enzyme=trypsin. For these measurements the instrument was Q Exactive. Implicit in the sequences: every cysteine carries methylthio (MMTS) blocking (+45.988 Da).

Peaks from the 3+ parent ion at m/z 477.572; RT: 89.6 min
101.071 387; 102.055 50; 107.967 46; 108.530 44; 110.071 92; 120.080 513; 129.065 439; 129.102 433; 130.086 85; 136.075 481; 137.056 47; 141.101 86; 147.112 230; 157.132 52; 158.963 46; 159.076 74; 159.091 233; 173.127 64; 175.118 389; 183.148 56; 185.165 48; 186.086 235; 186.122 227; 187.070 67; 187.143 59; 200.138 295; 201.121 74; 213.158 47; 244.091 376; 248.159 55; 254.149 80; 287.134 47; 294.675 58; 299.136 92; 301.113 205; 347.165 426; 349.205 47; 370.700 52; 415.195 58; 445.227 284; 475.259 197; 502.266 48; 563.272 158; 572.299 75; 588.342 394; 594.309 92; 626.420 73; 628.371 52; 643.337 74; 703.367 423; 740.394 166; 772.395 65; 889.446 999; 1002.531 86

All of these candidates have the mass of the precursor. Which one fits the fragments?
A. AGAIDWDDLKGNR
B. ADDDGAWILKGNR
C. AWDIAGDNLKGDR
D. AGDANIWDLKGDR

Chosen: D (AGDANIWDLKGDR). b and y ions matched to peaks: 2 for A, 2 for B, 5 for C and 12 for D.

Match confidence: 99%
Annotation:
| m/z | ion |
|---|---|
| 101.07 | a2 |
| 129.07 | b2 |
| 159.08 | internal DA-28 |
| 159.09 | imm. W |
| 175.12 | y1 |
| 186.09 | internal AN |
| 186.12 | internal KG |
| 187.07 | internal DA |
| 244.09 | b3 |
| 294.68 | y5^2 |
| 301.11 | internal DAN |
| 347.17 | y3 |
| 415.20 | internal IWD |
| 445.23 | y7^2 |
| 475.26 | y4 |
| 588.34 | y5 |
| 594.31 | y10^2 |
| 703.37 | y6 |
| 889.45 | y7 |
| 1002.53 | y8 |